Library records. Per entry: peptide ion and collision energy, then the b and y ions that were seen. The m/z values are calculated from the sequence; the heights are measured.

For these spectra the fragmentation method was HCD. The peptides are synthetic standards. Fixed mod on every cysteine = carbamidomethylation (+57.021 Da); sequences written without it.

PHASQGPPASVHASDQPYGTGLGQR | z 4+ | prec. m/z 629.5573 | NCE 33
  (175.119 9.3) y1
  (235.119 26.4) b2
  (237.145 1.6) y4²⁺
  (261.127 6.7) b5²⁺
  (289.638 2.1) b6²⁺
  (306.156 4.0) b3
  (338.164 6.2) b7²⁺
  (360.199 21.9) y3
  (393.188 2.8) b4
  (422.209 1.9) b9²⁺
  (473.283 10.0) y4
  (474.749 18.5) y9²⁺
  (521.247 5.6) b5
  (523.246 3.7) b16³⁺
  (530.305 32.6) y5
  (578.268 25.1) b6
  (583.789 5.6) b12²⁺
  (614.303 2.9) y18³⁺
  (619.307 10.6) b13²⁺
  (631.352 16.6) y6
  (662.823 4.2) b14²⁺
  (688.374 83.6) y7
  (720.337 22.0) b15²⁺
  (784.366 100.0) b16²⁺
  (851.437 19.4) y8
  (914.424 3.9) b18²⁺
  (930.443 6.5) b10
  (948.490 11.2) y9
  (1029.511 5.4) b11

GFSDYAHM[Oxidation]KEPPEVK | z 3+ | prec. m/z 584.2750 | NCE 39
  (147.113 43.6) y1
  (205.097 24.3) b2
  (246.181 45.9) y2
  (285.168 1.8) y5²⁺
  (375.224 2.5) y3
  (472.277 26.0) y4
  (555.784 7.4) y9²⁺
  (569.329 100.0) y5
  (591.303 2.4) y10²⁺
  (698.372 11.1) y6
  (773.864 1.6) y13²⁺
  (826.467 12.6) y7
  (973.502 4.1) y8

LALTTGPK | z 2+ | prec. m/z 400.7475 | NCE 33
  (147.113 24.8) y1
  (185.128 34.4) b2
  (244.166 24.4) y2
  (301.187 25.1) y3
  (402.235 23.1) y4
  (503.282 41.4) y5
  (616.366 100.0) y6
  (687.404 76.0) y7

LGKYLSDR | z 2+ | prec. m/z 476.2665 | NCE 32
  (171.113 3.3) b2
  (175.119 17.7) y1
  (290.146 1.9) y2
  (299.208 5.5) b3
  (327.166 0.3) y5²⁺
  (377.178 19.4) y3
  (391.214 20.8) y6²⁺
  (419.725 26.2) y7²⁺
  (462.271 14.0) b4
  (490.262 48.5) y4
  (575.355 2.7) b5
  (653.325 100.0) y5
  (662.387 0.3) b6
  (777.414 0.6) b7
  (781.420 8.0) y6
  (838.442 23.2) y7

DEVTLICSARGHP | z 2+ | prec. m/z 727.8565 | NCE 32
  (116.071 23.9) y1
  (245.077 100.0) b2
  (253.130 2.6) y2
  (310.151 2.7) y3
  (344.145 33.3) b3
  (392.680 1.9) y7²⁺
  (445.193 38.2) b4
  (449.222 7.7) y8²⁺
  (466.252 3.5) y4
  (505.764 7.1) y9²⁺
  (537.289 4.6) y5
  (556.287 16.5) y10²⁺
  (558.277 11.3) b5
  (573.285 0.5) b10²⁺
  (605.822 9.6) y11²⁺
  (624.321 16.8) y6
  (670.325 15.1) b12²⁺
  (671.361 3.4) b6
  (784.352 68.2) y7
  (897.436 54.6) y8
  (1010.520 26.1) y9
  (1111.568 28.4) y10
  (1145.562 2.5) b10
  (1202.583 6.2) b11
  (1210.636 3.4) y11
  (1339.642 5.1) b12

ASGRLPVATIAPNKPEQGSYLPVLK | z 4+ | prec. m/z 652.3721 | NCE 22
  (147.113 0.6) y1
  (159.076 0.8) b2
  (243.145 0.4) b5²⁺
  (260.197 0.9) y2
  (291.672 1.3) b6²⁺
  (341.206 3.9) b7²⁺
  (366.736 0.6) y6²⁺
  (372.199 0.2) b4
  (376.724 5.7) b8²⁺
  (410.252 0.8) y7²⁺
  (427.248 27.5) b9²⁺
  (438.763 0.4) y8²⁺
  (456.318 3.9) y4
  (483.790 28.8) b10²⁺
  (485.283 1.7) b5
  (502.792 0.8) y9²⁺
  (519.309 35.8) b11²⁺
  (523.959 19.1) y14³⁺
  (547.638 11.7) y15³⁺
  (569.402 1.5) y5
  (577.656 0.3) b17³⁺
  (585.333 2.2) y16³⁺
  (596.664 0.5) b18³⁺
  (615.840 0.5) y11²⁺
  (619.016 2.8) y17³⁺
  (625.674 0.2) b19³⁺
  (642.695 0.8) y18³⁺
  (679.888 1.2) y12²⁺
  (681.404 7.0) b7
  (708.068 0.3) y20³⁺
  (717.723 0.4) b21³⁺
  (732.465 1.8) y6
  (736.909 1.7) y13²⁺
  (752.441 8.3) b8
  (785.435 100.0) y14²⁺
  (801.952 1.2) b16²⁺
  (816.804 0.8) y23³⁺
  (819.497 0.8) y7
  (820.954 46.9) y15²⁺
  (845.815 0.6) y24³⁺
  (853.489 13.3) b9
  (865.981 0.4) b17²⁺
  (876.519 2.5) y8
  (877.496 10.5) y16²⁺
  (894.492 0.4) b18²⁺
  (928.020 3.9) y17²⁺
  (938.008 0.3) b19²⁺
  (963.538 1.9) y18²⁺
  (966.573 3.2) b10
  (1004.578 0.2) y9
  (1037.610 2.3) b11
  (1230.673 1.7) y11
  (1230.684 1.7) b24²⁺

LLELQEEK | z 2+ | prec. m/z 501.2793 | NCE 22
  (147.113 1.8) y1
  (227.175 45.9) b2
  (276.155 2.9) y2
  (356.218 9.3) b3
  (388.195 1.5) y6²⁺
  (405.198 3.3) y3
  (444.737 5.6) y7²⁺
  (469.302 2.1) b4
  (533.257 7.4) y4
  (597.361 1.0) b5
  (646.341 20.2) y5
  (726.403 0.9) b6
  (775.383 100.0) y6
  (855.446 1.0) b7
  (888.467 16.8) y7

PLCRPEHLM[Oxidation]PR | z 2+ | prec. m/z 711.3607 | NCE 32
  (175.119 100.0) y1
  (272.172 26.0) y2
  (502.261 22.1) b8²⁺
  (527.276 32.7) b4
  (575.778 14.0) b9²⁺
  (662.834 12.1) y10²⁺
  (753.371 30.5) b6
  (895.445 26.8) y7
  (1003.514 11.1) b8
  (1150.550 14.6) b9
  (1247.602 12.0) b10

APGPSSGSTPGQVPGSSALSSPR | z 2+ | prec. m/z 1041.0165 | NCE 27
  (169.097 4.8) b2
  (175.119 5.3) y1
  (272.172 13.0) y2
  (359.204 7.4) y3
  (446.236 7.2) y4
  (554.257 4.0) b7
  (559.320 5.5) y5
  (630.357 5.0) y6
  (641.289 5.6) b8
  (742.337 23.9) b9
  (928.461 16.8) y20²⁺
  (956.972 64.0) y21²⁺
  (958.495 100.0) y10
  (1005.498 22.6) y22²⁺
  (1024.469 14.6) b12
  (1057.564 17.0) y11
  (1123.538 27.3) b13
  (1339.696 56.6) y14
  (1440.744 9.5) y15
  (1527.776 5.1) y16
  (1584.798 7.5) y17

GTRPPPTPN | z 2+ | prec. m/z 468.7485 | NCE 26
  (133.061 2.7) y1
  (230.114 100.0) y2
  (255.145 3.6) b5²⁺
  (303.672 3.4) b6²⁺
  (315.178 17.0) b3
  (402.722 3.0) b8²⁺
  (525.267 1.9) y5
  (622.320 6.8) y6
  (707.383 94.1) b7

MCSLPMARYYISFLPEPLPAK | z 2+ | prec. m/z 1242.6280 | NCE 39
  (147.113 26.5) y1
  (218.150 26.4) y2
  (292.078 8.4) b2
  (315.203 100.0) y3
  (379.110 11.8) b3
  (428.287 5.6) y4
  (492.194 2.3) b4
  (525.340 16.4) y5
  (737.338 5.8) b12²⁺
  (751.435 5.1) y7
  (864.519 1.7) y8
  (947.426 4.3) b8
  (1110.489 2.0) b9
  (1273.553 3.9) b10
  (1473.669 3.0) b12
  (1620.737 4.8) b13
  (1733.821 5.3) b14
  (1959.917 3.8) b16

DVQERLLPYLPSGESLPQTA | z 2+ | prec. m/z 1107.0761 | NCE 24
  (416.214 100.0) y4
  (529.298 4.8) y5
  (628.305 1.3) b5
  (741.389 6.2) b6
  (842.931 2.3) b15²⁺
  (854.473 78.0) b7
  (899.473 4.0) b16²⁺
  (947.999 2.6) b17²⁺
  (951.526 1.8) b8
  (986.479 50.5) y10
  (1012.028 2.9) b18²⁺
  (1062.552 12.4) b19²⁺
  (1099.563 6.9) y11
  (1114.589 11.0) b9
  (1227.673 54.0) b10
  (1359.679 21.2) y13